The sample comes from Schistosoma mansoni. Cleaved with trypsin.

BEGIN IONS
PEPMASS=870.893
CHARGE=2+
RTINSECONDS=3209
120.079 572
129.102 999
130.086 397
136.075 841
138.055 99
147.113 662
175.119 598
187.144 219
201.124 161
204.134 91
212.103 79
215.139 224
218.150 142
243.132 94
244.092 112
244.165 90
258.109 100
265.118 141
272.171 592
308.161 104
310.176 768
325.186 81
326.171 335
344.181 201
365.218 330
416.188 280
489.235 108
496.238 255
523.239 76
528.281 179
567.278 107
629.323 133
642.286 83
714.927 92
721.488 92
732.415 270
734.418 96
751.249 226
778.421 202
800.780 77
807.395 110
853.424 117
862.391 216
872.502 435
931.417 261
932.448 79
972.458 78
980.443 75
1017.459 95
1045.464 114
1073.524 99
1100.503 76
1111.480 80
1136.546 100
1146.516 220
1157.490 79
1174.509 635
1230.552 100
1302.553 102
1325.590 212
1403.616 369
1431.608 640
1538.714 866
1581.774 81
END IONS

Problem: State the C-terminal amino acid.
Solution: Lysine (K)

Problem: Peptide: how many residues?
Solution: Number of residues: 16.

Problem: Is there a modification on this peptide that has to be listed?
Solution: Yes. To report: deamidation on N2.

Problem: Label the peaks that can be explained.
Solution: 147.113 = y1 +K, 310.176 = y2 +Y, 496.238 = y4 +GE, 567.278 = y5 +A, 1325.590 = y12, 1538.714 = y14 +GR, 416.188 = b4, 642.286 = b6 +PE, 931.417 = b9 +FAA, 1045.464 = b10 +N, 523.239 = b10²⁺, 1174.509 = b11 +E, 1302.553 = b13 +AG, 1431.608 = b14 +E, 129.102 = y1-H2O, 130.086 = y1-NH3, 1157.490 = b11-NH3, 1146.516 = a11, 1403.616 = a14, 862.391 = precursor-NH3²⁺, 244.092 = int NE, 258.109 = int EAG, 120.079 = immonium F, 136.075 = immonium Y

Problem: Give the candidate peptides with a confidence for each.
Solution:
1. SN[+0.9840]GRPEFAANEAGEYK	probable

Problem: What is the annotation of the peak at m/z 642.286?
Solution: Ion: b6. m/z: 642.286. Corresponds to the first 6 residues (SNGRPE), charge 1+.

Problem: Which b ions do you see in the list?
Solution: b4, b6, b9, b10, b11, b13 and b14.

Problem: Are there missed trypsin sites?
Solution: No.

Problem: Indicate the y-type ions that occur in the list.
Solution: y1, y2, y4, y5, y12 and y14.